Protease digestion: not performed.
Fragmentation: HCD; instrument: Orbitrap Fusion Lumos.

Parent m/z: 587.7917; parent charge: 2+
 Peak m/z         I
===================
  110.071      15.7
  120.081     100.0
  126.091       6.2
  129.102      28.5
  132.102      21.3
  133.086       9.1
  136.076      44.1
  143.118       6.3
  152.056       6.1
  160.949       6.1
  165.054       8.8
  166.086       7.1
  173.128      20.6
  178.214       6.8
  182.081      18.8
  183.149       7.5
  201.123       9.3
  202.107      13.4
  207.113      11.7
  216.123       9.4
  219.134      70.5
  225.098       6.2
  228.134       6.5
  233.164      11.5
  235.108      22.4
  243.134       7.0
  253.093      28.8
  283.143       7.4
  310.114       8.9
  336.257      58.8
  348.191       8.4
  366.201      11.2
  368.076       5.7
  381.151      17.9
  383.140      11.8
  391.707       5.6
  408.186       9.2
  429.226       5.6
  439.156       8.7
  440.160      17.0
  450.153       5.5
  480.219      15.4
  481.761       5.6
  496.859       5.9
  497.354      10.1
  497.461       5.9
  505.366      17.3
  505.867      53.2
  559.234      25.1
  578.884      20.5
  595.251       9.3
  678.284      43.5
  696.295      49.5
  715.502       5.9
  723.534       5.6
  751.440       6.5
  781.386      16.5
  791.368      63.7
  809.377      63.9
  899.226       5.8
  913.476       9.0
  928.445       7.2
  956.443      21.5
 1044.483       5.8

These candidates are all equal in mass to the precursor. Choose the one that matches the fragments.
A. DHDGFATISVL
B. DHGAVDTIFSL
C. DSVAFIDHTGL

DHGAVDTIFSL, listed as B. b and y ions that find a matching peak: 2 for A, 11 for B and 1 for C.

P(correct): 0.99
Assigned peaks:
ion	m/z
y1 +L	132.102
y2 +S	219.134
y3 +F	366.201
b2 +DH	253.093
b3 +G	310.114
b4 +A	381.151
b5 +V	480.219
b6 +D	595.251
b7 +T	696.295
b8 +I	809.377
b9 +F	956.443
y2-H2O	201.123
y3-H2O	348.191
b7-H2O	678.284
b8-H2O	791.368
a2	225.098
a8	781.386
a9	928.445
int(FS-CO)	207.113
int(GAV)	228.134
int(FS)	235.108
immonium H	110.071
immonium F	120.081